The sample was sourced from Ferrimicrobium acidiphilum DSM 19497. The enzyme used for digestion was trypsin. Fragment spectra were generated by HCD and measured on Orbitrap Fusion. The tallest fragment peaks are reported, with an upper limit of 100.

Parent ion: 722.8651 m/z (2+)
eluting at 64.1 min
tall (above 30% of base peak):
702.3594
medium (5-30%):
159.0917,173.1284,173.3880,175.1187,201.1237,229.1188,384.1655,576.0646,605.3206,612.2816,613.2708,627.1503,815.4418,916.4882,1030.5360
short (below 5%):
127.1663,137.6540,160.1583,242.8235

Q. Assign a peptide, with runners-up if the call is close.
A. DLWNTLPPFADR
Conf.: 0.99
Other contenders: n/a

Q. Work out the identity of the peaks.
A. 175.1187 is y1, 702.3594 is y6, 815.4418 is y7, 916.4882 is y8, 1030.5360 is y9, 229.1188 is b2, 612.2816 is b5-H2O, 613.2708 is b5-NH3, 201.1237 is a2, 159.0917 is immonium W

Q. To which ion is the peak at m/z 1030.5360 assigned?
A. At m/z 1030.5360 the ion is y9, which denotes the last 9 residues (NTLPPFADR), charge 1+.